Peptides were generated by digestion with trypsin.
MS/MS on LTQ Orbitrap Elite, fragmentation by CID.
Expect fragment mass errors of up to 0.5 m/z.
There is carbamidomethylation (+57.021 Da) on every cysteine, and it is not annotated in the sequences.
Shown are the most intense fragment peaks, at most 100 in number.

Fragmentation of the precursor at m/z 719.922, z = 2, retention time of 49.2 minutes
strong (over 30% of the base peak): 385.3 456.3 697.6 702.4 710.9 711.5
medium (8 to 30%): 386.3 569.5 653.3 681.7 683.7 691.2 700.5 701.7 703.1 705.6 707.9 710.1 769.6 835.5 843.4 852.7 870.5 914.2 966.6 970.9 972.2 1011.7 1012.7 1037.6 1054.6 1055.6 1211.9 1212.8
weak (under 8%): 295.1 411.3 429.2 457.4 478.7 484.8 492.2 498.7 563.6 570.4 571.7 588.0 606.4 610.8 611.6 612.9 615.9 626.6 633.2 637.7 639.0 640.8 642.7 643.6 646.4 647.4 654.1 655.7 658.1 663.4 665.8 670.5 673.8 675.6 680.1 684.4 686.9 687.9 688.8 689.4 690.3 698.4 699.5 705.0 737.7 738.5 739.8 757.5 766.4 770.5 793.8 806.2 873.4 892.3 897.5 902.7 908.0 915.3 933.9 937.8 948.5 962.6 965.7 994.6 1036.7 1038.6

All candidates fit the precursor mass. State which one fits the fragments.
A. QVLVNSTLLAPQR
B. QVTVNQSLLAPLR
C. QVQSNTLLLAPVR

Option B, QVTVNQSLLAPLR. Compare the matched b and y ions: 4 for A, 13 for B and 5 for C.

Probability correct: 0.99
What each peak is: parent-H2O++ at 710.9; y(3)+ at 385.3; y(4)+ at 456.3; y(9)+ at 1011.7; y(9)+ isotope at 1012.7; y(11)+ at 1211.9; b(9)-NH3+ at 966.6; b(10)-NH3+ at 1037.6; b(10)+ at 1054.6; y(5)+ at 569.5; b(10)+ isotope at 1055.6; b(8)+ at 870.5; y(3)+ isotope at 386.3; y(7)+ at 769.6; y(11)+ isotope at 1212.8; b(10)-NH3+ isotope at 1038.6; b(10)-H2O+ at 1036.7; b(6)+ at 670.5; b(4)-NH3+ at 411.3; y(8)+ at 897.5; y(9)-NH3+ at 994.6; y(4)+ isotope at 457.4; y(5)+ isotope at 570.4; b(7)+ at 757.5